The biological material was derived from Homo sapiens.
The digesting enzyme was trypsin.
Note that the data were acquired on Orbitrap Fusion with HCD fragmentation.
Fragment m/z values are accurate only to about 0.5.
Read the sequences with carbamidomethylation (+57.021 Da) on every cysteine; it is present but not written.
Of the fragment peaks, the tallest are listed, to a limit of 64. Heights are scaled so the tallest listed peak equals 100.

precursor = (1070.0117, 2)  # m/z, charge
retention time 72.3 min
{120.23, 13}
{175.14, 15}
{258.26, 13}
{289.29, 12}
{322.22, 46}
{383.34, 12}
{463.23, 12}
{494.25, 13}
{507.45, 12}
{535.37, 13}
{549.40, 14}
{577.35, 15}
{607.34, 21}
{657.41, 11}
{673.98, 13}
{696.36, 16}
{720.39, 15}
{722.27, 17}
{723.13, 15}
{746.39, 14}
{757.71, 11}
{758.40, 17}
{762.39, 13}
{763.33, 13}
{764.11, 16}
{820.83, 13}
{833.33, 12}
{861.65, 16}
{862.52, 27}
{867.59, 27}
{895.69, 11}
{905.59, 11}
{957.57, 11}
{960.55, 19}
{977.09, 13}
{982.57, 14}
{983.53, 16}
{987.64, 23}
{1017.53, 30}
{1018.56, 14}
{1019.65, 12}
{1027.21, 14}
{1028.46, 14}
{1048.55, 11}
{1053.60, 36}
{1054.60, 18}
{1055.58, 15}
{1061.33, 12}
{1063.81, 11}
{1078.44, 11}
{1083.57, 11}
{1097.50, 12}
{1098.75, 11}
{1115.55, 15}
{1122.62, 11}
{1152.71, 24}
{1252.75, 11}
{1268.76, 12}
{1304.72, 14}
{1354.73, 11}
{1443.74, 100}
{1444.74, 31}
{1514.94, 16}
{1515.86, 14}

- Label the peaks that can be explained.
  175.14 [y1 +R]; 607.34 [y5]; 720.39 [y6 +L]; 867.59 [y7 +F]; 982.57 [y8 +D]; 1053.60 [y9 +A]; 1152.71 [y10 +V]; 673.98 [y12(2+) +GH]; 1443.74 [y13 +P]; 1514.94 [y14 +A]; 895.69 [y17(2+) +GSM]; 494.25 [b5]; 696.36 [b7 +MA]; 322.22 [y2 or a3]; 1061.33 [precursor-H2O(2+)]; 120.23 [immonium F]; 1054.60 [y9 isotope]; 1444.74 [y13 isotope]; 1515.86 [y14 isotope]

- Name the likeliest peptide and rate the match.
  AFMGSMAPGHVADFLVADFR, secure, 99%

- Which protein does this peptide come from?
  Ketohexokinase (KHK, P50053), residues 58 to 77.

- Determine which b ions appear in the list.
  b5 and b7.

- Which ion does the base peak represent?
  The peak at m/z 1443.74 belongs to y13, i.e. the last 13 residues (PGHVADFLVADFR), charge 1+.